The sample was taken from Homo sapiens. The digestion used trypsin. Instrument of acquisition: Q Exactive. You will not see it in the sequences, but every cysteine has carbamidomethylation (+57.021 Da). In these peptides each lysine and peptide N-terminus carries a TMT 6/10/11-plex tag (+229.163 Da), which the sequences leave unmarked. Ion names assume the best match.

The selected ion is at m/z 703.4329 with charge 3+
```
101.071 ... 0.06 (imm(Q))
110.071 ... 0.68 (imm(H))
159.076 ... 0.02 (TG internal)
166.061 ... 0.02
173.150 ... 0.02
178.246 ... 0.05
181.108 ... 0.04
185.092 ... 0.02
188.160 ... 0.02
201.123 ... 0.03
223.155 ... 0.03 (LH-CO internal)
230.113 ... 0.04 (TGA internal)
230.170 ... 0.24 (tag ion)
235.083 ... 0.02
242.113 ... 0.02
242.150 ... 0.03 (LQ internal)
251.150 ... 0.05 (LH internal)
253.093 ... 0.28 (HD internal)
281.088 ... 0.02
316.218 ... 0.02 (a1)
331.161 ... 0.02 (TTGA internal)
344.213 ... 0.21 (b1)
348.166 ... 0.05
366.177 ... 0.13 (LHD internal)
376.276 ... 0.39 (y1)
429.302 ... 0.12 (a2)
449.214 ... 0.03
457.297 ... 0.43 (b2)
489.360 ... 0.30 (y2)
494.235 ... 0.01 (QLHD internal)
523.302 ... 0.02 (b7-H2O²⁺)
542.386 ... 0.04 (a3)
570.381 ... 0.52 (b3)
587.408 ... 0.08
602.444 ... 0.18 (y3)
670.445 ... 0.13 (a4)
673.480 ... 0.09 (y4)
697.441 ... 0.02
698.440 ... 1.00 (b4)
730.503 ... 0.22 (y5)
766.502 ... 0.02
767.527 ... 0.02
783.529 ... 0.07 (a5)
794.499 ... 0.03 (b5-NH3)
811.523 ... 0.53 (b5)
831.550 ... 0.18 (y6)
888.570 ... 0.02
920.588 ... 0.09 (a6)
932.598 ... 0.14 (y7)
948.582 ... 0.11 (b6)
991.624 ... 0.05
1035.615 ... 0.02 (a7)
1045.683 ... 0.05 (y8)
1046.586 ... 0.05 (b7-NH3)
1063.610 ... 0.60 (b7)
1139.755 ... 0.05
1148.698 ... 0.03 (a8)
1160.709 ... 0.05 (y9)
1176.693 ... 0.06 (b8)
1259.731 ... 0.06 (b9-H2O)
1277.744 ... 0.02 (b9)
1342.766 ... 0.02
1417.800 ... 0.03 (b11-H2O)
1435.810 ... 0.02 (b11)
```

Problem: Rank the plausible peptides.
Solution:
1. NILQLHDLTTGALLK | high

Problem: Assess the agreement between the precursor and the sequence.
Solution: Since the calculated m/z is 703.4330, the error works out to -0.1 ppm.

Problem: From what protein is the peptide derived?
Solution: Prolyl endopeptidase (PREP, P48147), residues 359 to 373.